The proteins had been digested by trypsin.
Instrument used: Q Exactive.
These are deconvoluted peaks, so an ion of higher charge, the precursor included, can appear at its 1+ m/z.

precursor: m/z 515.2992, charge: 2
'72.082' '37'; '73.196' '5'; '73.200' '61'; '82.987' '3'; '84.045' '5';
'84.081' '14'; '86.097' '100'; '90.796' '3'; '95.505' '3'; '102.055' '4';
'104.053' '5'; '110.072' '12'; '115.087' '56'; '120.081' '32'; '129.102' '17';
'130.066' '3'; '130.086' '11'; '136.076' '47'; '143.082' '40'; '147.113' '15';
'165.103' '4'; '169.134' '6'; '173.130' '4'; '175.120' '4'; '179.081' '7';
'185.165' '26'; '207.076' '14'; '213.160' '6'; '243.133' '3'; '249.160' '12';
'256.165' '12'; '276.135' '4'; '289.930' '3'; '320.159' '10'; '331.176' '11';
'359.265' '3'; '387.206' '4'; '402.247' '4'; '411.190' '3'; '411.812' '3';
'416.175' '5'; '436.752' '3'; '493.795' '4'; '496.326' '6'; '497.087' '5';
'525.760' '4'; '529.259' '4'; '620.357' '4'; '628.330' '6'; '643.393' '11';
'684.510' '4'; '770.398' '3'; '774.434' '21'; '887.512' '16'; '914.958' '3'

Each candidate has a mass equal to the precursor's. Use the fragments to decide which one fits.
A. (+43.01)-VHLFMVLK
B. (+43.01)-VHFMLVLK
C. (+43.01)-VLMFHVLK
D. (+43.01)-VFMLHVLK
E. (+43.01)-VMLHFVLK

C.

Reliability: 85%
Ion assignments:
* 72.082 = Imm-V
* 84.081 = Imm-K-NH3
* 86.097 = Imm-L/I
* 104.053 = Imm-M
* 110.072 = Imm-H
* 115.087 = a1+
* 120.081 = Imm-F
* 129.102 = y1-H2O+
* 130.086 = y1-NH3+
* 143.082 = b1+
* 147.113 = y1+
* 185.165 = int VL-CO
* 213.160 = int VL
* 256.165 = b2+
* 359.265 = y3+
* 387.206 = b3+
* 416.175 = int MFH
* 496.326 = y4+
* 529.259 = int LMFH
* 643.393 = y5+
* 770.398 = b6+
* 774.434 = y6+
* 887.512 = y7+